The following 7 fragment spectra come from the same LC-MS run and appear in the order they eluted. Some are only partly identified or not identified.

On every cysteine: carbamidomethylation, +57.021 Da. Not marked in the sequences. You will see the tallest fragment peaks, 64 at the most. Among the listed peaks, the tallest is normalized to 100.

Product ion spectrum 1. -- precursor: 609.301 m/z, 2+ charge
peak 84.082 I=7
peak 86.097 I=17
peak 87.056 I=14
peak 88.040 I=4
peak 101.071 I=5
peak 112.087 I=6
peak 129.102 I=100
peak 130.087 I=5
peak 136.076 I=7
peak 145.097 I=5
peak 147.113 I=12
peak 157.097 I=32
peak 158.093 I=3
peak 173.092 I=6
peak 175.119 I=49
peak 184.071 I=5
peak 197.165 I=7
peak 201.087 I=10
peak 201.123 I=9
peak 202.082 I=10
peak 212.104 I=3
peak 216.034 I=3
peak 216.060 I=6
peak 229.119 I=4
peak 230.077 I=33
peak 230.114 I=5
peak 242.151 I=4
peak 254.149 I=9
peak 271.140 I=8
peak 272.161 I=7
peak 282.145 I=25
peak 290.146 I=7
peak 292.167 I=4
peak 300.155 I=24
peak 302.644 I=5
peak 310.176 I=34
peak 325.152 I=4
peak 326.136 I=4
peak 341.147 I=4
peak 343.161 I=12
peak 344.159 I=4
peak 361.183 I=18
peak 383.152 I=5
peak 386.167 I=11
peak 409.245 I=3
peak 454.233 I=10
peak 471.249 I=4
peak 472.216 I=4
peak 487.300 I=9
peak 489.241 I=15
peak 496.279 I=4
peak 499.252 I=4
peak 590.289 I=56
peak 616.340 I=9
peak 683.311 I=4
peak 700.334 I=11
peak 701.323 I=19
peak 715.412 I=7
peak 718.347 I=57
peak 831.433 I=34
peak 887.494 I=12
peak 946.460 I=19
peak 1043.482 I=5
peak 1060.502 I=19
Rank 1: GVNDLQTQADR selected as M+1
Estimated probability: 99%
Modifications: none | Elemental formula: C48H81N17O20 | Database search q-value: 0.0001 | Precursor neutral mass: 1216.587 Da (M+1 peak)
Ions assigned: 129.10 a2+; 718.35 y6+; 590.29 y5+; 175.12 y1+; 831.43 y7+; 230.08 int(ND); 157.10 b2+; 1060.50 y9+; 701.32 y6-NH3+; 946.46 y8+; 361.18 y3+; 86.10 imm(L/I); 489.24 y4+; 87.06 imm(N); 343.16 int(NDL); 386.17 b4+; 700.33 y6-H2O+; 202.08 int(ND-CO); 201.12 int(DL-CO); 271.14 b3+; 290.15 y2+; 112.09 imm(R-NH3); 1043.48 y9-NH3+; 101.07 imm(Q); 230.11 int(QT); 472.22 y4-NH3+; 88.04 imm(D); 229.12 int(DL); 344.16 y3-NH3+; 242.15 int(LQ); 499.25 b5+; 212.10 int(QT-H2O); 158.09 y1-NH3+

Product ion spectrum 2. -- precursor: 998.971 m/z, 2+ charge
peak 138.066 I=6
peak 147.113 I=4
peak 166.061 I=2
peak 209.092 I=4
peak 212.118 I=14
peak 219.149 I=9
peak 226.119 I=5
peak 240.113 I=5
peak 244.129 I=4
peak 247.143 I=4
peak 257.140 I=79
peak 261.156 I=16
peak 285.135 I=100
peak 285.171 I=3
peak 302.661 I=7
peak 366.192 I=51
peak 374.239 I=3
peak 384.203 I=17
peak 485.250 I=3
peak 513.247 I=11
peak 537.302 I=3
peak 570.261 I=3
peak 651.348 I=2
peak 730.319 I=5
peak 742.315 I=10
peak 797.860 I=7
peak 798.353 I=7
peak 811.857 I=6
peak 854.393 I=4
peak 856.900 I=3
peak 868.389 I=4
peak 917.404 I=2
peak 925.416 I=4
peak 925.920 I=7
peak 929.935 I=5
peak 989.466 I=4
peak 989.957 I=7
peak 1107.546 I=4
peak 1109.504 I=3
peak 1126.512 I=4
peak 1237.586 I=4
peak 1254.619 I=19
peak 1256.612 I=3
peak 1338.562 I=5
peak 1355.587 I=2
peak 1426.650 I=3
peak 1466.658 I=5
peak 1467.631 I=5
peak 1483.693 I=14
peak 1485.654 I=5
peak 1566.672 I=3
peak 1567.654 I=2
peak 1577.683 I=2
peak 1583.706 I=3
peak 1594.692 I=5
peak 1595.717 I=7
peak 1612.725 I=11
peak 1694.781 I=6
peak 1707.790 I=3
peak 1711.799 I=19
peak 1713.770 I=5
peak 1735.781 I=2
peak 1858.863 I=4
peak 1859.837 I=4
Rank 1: HFVEGGDFGNRENYINK selected as M+1
Estimated probability: 99%
Modifications: none | Elemental formula: C88H126N26O28 | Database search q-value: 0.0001 | Precursor neutral mass: 1995.927 Da (M+1 peak)
Ions assigned: 285.14 b2+; 257.14 a2+; 366.19 b3-H2O+; 1711.80 y15+; 1254.62 y10+; 384.20 b3+; 261.16 y2+; 1483.69 y13+; 1612.73 y14+; 513.25 b4+; 742.32 b7+; 219.15 int(FV-CO); 798.35 y14-NH3++; 925.92 b16++ isotope; 1595.72 y14-NH3+; 989.96 p-NH3++; 797.86 y14-H2O++; 811.86 b14++; 1694.78 y15-NH3+; 1466.66 y13-NH3+; 730.32 b13++; 929.94 y16++; 247.14 int(FV); 989.47 p-H2O++; 925.42 b16++; 147.11 y1+; 1107.55 y9+; 1237.59 y10-NH3+; 1858.86 y16+; 244.13 y2-NH3+; 868.39 b15++; 374.24 y3+; 1426.65 y12+; 537.30 y4+; 570.26 b5+; 485.25 a4+; 1707.79 a15+; 1735.78 b15+; 651.35 y5+

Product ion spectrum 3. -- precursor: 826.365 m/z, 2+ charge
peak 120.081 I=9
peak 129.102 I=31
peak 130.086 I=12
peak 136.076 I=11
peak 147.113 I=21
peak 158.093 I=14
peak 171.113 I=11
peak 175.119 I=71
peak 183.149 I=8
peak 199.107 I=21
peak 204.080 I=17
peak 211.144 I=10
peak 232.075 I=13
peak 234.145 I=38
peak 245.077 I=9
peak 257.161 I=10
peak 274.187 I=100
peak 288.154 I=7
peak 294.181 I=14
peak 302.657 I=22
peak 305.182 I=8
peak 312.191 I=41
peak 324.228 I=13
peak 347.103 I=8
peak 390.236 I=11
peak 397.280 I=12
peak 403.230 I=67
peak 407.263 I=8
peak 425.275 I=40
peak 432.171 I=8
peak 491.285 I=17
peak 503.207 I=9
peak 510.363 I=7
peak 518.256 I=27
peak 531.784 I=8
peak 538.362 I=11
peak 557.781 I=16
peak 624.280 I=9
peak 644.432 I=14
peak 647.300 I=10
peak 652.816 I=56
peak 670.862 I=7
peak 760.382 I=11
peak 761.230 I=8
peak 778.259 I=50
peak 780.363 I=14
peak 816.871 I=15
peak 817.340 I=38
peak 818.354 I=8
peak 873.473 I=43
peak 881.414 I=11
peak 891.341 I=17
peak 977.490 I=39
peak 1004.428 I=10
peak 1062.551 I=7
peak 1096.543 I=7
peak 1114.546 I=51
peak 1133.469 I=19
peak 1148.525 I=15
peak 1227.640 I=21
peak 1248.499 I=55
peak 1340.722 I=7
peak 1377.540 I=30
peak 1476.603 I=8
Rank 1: CADRCDLLEDEVR selected as M+1
Estimated probability: 99%
Modifications: only the fixed ones | Elemental formula: C64H107N21O26S2 | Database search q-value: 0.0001 | Precursor neutral mass: 1650.715 Da (M+1 peak)
Ions assigned: 274.19 y2+; 175.12 y1+; 403.23 y3+; 652.82 y10++; 1248.50 b10+; 778.26 b6+; 873.47 y7+; 1377.54 b11+; 518.26 y4+; 1133.47 b9+; 204.08 a2+; 891.34 b7+; 1148.53 y9+; 158.09 y1-NH3+; 232.08 b2+; 760.38 y6+; 647.30 y5+; 1004.43 b8+; 257.16 y2-NH3+; 245.08 int(ED); 503.21 b4+; 1476.60 b12+; 347.10 b3+; 761.23 b6-NH3+

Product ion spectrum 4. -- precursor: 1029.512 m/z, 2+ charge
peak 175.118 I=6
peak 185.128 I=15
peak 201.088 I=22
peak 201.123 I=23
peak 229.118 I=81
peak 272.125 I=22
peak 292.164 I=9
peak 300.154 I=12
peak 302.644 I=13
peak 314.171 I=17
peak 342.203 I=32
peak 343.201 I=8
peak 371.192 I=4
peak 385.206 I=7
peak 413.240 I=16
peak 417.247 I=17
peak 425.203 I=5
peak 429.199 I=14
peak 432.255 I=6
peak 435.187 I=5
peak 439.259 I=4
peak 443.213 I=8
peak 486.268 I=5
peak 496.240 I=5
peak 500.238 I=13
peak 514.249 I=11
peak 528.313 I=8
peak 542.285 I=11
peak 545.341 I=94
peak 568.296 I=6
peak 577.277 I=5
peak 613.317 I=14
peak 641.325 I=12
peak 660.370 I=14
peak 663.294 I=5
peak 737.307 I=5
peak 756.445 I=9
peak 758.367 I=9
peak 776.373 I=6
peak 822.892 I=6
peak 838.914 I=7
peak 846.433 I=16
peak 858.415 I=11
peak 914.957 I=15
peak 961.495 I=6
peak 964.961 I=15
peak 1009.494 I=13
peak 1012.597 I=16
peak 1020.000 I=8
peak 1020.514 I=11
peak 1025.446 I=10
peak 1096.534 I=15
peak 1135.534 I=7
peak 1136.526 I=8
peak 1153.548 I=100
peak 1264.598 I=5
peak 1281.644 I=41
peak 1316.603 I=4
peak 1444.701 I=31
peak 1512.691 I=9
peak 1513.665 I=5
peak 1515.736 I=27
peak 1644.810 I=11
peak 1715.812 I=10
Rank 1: VEIAEAYKGSYGEDLREK selected as M+1
Estimated probability: 99%
Modifications: none | Elemental formula: C90H141N23O32 | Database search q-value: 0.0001 | Precursor neutral mass: 2057.009 Da (M+1 peak)
Ions assigned: 1153.55 y10+; 545.34 y4+; 229.12 b2+; 1281.64 y11+; 342.20 b3+; 1444.70 y12+; 1515.74 y13+; 201.12 a2+; 272.13 int(AEA); 201.09 int(AE); 314.17 int(EIA); 413.24 b4+; 846.43 y7+; 1096.53 y9+; 914.96 y16++; 185.13 int(IA); 613.32 b6+; 660.37 y5+; 1009.49 y8+; 641.33 y11++; 1644.81 y14+; 858.42 y15++; 1020.51 p-NH3++; 542.29 b5+; 1715.81 y15+; 758.37 y13++; 292.16 int(YK); 1512.69 b14+; 1136.53 y10-NH3+; 528.31 y4-NH3+; 443.21 int(EIAE); 1020.00 p-H2O++; 385.21 int(IAEA); 1135.53 y10-H2O+; 776.37 b7+; 822.89 y14++; 961.50 b9+; 432.26 y3+; 1264.60 y11-NH3+; 435.19 int(AEAY); 577.28 y10++

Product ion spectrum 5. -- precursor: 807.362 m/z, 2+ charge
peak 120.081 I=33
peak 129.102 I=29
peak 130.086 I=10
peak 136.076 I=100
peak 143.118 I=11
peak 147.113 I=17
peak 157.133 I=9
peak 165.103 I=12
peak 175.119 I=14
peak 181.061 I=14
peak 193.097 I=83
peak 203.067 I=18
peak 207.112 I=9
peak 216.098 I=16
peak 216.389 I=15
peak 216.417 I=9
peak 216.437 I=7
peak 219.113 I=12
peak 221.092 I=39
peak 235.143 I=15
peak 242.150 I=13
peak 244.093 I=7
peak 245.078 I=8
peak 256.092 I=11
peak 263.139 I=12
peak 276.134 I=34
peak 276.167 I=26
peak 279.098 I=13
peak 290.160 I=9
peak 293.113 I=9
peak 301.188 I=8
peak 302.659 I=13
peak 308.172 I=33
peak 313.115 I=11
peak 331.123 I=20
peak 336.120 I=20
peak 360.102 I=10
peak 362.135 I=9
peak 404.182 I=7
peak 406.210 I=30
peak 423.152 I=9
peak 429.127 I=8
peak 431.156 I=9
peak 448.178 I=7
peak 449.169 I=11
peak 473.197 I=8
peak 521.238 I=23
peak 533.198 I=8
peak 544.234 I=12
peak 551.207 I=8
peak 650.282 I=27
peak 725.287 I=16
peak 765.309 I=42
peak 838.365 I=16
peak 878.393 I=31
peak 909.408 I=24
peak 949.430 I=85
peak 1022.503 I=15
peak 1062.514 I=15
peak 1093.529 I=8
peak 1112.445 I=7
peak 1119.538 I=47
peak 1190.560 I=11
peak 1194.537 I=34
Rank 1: GYDSAGIAIDEDCVK selected as M+1
Estimated probability: 99%
Modifications: only the fixed ones | Elemental formula: C67H105N17O27S | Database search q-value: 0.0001 | Precursor neutral mass: 1612.709 Da (M+1 peak)
Ions assigned: 136.08 imm(Y); 949.43 y8+; 193.10 a2+; 1119.54 y10+; 765.31 y6+; 221.09 b2+; 878.39 y7+; 406.21 y3+; 129.10 y1-H2O+; 650.28 y5+; 521.24 y4+; 331.12 int(DSAG); 336.12 b3+; 203.07 int(DS); 147.11 y1+; 216.10 int(SAG); 1062.51 y9+; 279.10 int(YD); 242.15 int(AGI); 130.09 y1-NH3+; 360.10 int(DED); 423.15 b4+; 245.08 int(DE); 533.20 b6-H2O+; 551.21 b6+

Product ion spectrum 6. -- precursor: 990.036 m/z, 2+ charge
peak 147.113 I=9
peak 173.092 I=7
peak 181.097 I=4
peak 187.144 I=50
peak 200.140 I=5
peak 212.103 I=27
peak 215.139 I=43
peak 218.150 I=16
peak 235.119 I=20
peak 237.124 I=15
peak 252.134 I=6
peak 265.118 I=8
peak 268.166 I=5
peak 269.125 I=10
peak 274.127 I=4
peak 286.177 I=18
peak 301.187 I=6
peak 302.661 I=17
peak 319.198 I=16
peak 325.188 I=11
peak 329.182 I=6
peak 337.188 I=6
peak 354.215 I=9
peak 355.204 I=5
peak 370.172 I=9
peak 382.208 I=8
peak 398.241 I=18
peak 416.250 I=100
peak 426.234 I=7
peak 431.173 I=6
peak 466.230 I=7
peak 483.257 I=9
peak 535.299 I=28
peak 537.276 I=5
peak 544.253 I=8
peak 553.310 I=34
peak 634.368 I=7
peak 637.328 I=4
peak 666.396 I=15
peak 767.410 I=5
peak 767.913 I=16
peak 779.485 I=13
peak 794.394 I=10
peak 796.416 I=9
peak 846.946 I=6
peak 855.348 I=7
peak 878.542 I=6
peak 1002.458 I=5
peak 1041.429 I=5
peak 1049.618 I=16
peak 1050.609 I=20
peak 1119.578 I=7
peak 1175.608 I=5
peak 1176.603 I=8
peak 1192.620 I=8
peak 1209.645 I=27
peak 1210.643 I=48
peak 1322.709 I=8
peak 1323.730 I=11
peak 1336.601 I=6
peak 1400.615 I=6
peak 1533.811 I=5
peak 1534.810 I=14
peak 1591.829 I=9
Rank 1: TLATGPN(deam)ICGNVIIHPTAK selected as M+1
Estimated probability: 50%
Alternatives: TLATGPNICGN(deam)VIIHPTAK selected as M+1 35%; TLATGPNICGNVIIHPTAK selected as M+2 5%
Precursor neutral mass: 1978.057 Da (M+1 peak)
Ions assigned for the first candidate: 416.25 y4+; 187.14 a2+; 1210.64 y11+ isotope; 215.14 b2+; 553.31 y5+; 535.30 y5-H2O+; 1209.65 y11+; 235.12 int(HP); 398.24 y4-H2O+; 286.18 b3+; 1049.62 y10+; 319.20 y3+; 218.15 y2+; 767.91 y14++; 666.40 y6+; 1534.81 y14+; 779.49 y7+; 1591.83 y15+; 147.11 y1+; 796.42 y15++; 1192.62 y11-NH3+; 426.23 b5-H2O+; 173.09 int(AT); 301.19 y3-H2O+; 846.95 y16++; 878.54 y8+; 431.17 int(CGNV); 268.17 b3-H2O+; 200.14 y2-H2O+

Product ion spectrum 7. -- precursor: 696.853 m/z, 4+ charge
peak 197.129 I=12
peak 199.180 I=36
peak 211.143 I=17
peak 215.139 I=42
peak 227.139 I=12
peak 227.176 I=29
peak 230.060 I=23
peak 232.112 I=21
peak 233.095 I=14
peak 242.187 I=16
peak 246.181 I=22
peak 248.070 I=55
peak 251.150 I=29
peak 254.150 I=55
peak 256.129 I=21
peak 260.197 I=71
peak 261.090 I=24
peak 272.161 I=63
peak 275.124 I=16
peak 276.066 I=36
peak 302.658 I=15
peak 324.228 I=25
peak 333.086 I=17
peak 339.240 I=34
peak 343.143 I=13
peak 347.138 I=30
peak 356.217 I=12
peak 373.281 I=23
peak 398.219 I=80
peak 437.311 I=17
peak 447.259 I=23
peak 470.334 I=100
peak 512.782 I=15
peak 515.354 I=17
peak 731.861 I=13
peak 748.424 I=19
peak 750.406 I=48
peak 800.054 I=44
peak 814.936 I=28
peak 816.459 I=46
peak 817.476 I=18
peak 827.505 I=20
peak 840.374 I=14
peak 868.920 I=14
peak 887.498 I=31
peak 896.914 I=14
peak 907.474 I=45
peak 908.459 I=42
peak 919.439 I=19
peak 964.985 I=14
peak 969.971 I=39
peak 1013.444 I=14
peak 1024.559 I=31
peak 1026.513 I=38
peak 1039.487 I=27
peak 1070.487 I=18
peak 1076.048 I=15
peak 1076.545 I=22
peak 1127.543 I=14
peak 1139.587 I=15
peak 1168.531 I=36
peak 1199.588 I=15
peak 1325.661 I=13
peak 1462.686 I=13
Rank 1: GLTLSCVLTTHHHWDHAGGNSQLLK selected as M+2
Estimated probability: 99%
Modifications: only the fixed ones | Elemental formula: C121H188N38O36S | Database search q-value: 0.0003 | Precursor neutral mass: 2783.383 Da (M+2 peak)
Ions assigned: 260.20 y2+; 272.16 b3+; 254.15 b3-H2O+; 816.46 y8+; 800.05 y21+++; 969.97 y17++; 1026.51 y18++; 887.50 y9+; 1024.56 y10+; 347.14 int(SCV); 373.28 y3+; 1076.55 y19++ isotope; 919.44 y16++; 242.19 y2-H2O+; 1139.59 y11+; 1199.59 y21++; 1076.05 y19++; 512.78 y10++; 868.92 y15++; 1325.66 y12+; 731.86 y13++

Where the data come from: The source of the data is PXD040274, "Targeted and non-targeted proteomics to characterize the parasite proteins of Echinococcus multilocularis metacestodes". Material from Echinococcus multilocularis was analysed. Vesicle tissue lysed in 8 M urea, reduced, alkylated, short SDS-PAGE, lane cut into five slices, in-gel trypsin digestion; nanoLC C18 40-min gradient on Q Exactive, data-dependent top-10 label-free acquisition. Sample conditions: material: metacestode vesicle tissue; method: nanoLC C18, Q Exactive, data-dependent label-free. The peptides result from digestion with trypsin. Fragmentation was done with HCD.